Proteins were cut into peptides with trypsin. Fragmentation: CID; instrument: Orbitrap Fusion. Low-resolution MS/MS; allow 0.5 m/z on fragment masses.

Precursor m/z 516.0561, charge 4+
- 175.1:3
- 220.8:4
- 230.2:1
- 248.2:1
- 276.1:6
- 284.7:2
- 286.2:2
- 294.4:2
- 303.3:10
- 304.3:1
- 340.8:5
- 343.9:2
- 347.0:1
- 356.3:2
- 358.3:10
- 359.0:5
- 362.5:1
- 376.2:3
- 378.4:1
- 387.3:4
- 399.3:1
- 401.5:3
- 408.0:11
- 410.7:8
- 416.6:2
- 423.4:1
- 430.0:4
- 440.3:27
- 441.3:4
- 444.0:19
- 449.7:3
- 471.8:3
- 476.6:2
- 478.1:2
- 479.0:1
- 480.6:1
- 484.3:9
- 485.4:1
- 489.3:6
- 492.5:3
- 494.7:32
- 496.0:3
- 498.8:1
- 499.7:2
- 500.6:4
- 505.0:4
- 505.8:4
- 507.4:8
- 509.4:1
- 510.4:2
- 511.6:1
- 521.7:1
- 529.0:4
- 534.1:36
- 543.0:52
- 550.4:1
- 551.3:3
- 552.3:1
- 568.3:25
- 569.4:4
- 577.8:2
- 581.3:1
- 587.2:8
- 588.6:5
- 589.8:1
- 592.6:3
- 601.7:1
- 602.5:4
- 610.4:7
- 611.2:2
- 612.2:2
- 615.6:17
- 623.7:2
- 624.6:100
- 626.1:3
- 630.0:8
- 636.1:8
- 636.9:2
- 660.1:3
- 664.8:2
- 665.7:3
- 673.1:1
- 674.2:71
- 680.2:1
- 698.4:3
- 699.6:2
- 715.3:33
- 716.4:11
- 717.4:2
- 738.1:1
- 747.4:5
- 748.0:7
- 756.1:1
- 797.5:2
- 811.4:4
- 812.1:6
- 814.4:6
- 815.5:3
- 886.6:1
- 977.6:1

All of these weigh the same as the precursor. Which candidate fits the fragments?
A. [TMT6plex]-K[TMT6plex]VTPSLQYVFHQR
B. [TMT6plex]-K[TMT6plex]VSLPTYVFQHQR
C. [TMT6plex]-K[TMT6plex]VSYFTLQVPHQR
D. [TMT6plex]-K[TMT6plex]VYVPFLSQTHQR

Answer B: [TMT6plex]-K[TMT6plex]VSLPTYVFQHQR. Matched fragment ions of the b and y series: 15 for A, 28 for B, 17 for C and 13 for D.

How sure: 0.99
Matched peaks: y(1) 175.1, y(2) 303.3, y(5)++ 358.3, y(6)++ 408.0, y(3) 440.3, y(3) iso1 441.3, b(4)++ 444.0, y(7)++ 489.3, b(6)-H2O++ 534.1, b(6)++ 543.0, y(4) 568.3, y(4) iso1 569.4, y(9)++ 588.6, b(7)-H2O++ 615.6, b(7)++ 624.6, b(12)+++ 630.0, b(8)++ 674.2, y(5) 715.3, y(5) iso1 716.4, y(6) 814.4, y(6) iso1 815.5